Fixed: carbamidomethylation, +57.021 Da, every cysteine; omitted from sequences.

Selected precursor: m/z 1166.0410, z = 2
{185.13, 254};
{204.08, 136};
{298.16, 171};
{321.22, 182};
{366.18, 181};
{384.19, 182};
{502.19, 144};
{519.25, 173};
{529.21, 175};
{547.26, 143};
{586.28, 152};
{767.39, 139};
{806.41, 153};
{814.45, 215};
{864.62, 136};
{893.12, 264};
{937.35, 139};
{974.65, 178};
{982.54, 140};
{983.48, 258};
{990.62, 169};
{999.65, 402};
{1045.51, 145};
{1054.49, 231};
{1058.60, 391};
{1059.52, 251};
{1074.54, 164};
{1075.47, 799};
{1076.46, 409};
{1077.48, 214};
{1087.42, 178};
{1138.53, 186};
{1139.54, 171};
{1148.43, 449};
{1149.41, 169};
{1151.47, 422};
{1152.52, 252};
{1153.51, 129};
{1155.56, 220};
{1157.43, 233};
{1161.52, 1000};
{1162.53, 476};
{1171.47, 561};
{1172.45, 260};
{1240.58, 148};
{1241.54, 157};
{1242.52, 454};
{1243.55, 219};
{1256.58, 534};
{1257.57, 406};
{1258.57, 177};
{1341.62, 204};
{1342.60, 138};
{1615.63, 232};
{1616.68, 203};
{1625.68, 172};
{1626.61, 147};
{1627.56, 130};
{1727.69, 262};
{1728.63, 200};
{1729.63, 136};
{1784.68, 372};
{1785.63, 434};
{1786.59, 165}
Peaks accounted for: y1 = 185.13, y2 = 321.22, y6 = 767.39, y8 = 983.48, y9 = 1054.49, y10 = 1155.56, y11 = 1242.52, y12 = 1341.62, y16 = 1727.69, y16²⁺ = 864.62, y17 = 1784.68, y17²⁺ = 893.12, y18²⁺ = 974.65, y20²⁺ = 1058.60, b5 = 384.19, b6 = 547.26, y10-NH3 = 1138.53, b5-H2O = 366.18, b6-H2O = 529.21, b7-H2O = 586.28, a6 or y4-H2O = 519.25, y11 iso1 = 1243.55, y12 iso1 = 1342.60, y16 iso1 = 1728.63, y17 iso1 = 1785.63
Proposed peptides: {"TGGPAYGPSSDVSTASETESEK(+8.01)R(+10.01)": 0.99}
PTMs: a heavy SILAC label on K22 and a heavy SILAC label on R23
Elemental formula: C82[13C]12H149N21[15N]6O41
Monoisotopic mass: 2330.0629 Da
Explained intensity: 35%
Cleavages seen: 12 of 22
Protein: RNA-binding protein FXR2 (FXR2, P51116)
Residues: 438-460
Residues whose order the peaks leave open: T1-G3, P4-A5, P8-D11, S16-E17, T18-E21

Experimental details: The sample material stems from Homo sapiens. MS/MS acquired on Orbitrap Fusion. Low-resolution MS/MS; allow 0.5 m/z on fragment masses.